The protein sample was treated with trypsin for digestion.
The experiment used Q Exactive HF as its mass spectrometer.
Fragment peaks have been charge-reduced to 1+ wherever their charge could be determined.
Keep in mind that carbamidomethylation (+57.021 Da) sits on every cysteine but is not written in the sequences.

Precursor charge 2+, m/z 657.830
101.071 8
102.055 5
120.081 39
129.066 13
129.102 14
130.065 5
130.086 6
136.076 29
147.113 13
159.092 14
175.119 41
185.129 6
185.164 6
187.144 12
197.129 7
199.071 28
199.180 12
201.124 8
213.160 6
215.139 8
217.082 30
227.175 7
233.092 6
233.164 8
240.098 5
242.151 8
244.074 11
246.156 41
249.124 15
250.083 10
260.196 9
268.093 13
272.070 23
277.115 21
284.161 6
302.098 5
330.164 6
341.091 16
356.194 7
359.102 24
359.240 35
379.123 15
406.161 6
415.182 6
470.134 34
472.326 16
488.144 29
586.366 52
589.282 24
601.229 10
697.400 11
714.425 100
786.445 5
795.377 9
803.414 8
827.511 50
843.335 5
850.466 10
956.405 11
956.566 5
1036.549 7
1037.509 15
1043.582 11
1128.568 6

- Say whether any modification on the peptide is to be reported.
  Yes, modified as follows: cyclisation to pyroglutamate on the N-terminus.

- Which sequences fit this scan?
  (pyro)-QCSEIQNLLAR - confident

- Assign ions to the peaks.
  101.071 imm. Q
102.055 imm. E
175.119 y1
185.129 LA internal
199.071 SE-H2O internal
199.180 LL-CO internal
217.082 SE internal
227.175 LL internal
242.151 IQ internal
244.074 a2
246.156 y2
272.070 b2
330.164 SEI internal
341.091 b3-H2O
356.194 IQN internal
359.102 b3
359.240 y3
470.134 b4-H2O
472.326 y4
488.144 b4
586.366 y5
601.229 b5
697.400 y6-NH3
714.425 y6
827.511 y7
843.335 b7
956.405 b8
1043.582 y9

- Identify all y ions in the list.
  y1, y2, y3, y4, y5, y6, y7 and y9.

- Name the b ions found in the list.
  b2, b3, b4, b5, b7 and b8.

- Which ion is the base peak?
  The signal at m/z 714.425 corresponds to y6, namely the last 6 residues (QNLLAR), charge 1+.